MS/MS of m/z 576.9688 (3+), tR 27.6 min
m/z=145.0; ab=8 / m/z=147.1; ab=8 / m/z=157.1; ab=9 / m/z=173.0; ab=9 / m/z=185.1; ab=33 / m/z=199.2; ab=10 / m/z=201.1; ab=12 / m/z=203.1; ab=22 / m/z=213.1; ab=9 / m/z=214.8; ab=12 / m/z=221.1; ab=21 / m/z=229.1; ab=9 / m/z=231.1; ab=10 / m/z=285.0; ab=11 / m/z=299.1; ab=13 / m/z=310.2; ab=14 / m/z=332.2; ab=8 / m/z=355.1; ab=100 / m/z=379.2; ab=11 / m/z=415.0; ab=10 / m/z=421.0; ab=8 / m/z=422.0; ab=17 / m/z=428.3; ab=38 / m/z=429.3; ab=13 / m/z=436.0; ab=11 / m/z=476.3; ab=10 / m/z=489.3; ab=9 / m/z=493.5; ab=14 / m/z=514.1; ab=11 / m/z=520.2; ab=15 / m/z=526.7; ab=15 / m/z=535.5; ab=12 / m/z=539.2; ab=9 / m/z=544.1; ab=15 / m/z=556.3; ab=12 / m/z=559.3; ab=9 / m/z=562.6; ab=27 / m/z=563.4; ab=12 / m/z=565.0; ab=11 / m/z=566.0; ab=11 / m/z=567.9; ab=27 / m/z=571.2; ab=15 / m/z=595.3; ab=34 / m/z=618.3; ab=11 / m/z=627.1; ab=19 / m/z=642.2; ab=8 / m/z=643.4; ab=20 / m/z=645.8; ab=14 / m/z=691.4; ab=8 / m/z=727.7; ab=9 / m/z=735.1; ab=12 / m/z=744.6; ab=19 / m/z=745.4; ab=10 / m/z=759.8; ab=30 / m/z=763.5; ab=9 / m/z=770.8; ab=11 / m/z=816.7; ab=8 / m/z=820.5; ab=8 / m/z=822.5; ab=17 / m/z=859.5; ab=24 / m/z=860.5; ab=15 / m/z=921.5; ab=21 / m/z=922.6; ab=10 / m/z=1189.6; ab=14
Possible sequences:
1) PSKYPSPLDTSQPVGR | 0.99
Modifications: none
Monoisotopic mass: 1727.8842 Da
Mass error: +0.2 ppm
Share of listed intensity explained: 28%
Organism: Ruminiclostridium cellulolyticum
Observed mass: 1727.885 Da
Fragment matches: 428.3 y4, 214.8 y4++, 556.3 y5 +Q, 643.4 y6 +S, 744.6 y7 +T, 859.5 y8 +D, 816.7 y15++, 185.1 b2 +PS, 476.3 b4 +KY, 379.2 b7++ +PSP, 436.0 b8++ +L, 493.5 b9++ +D, 544.1 b10++ +T, 571.2 prec-H2O+++, 429.3 y4 isotope, 745.4 y7 isotope, 860.5 y8 isotope

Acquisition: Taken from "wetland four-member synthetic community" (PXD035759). The sample was digested using trypsin. Recorded with HCD fragmentation (instrument: LTQ Orbitrap Elite). Low-resolution MS/MS; allow 0.5 m/z on fragment masses.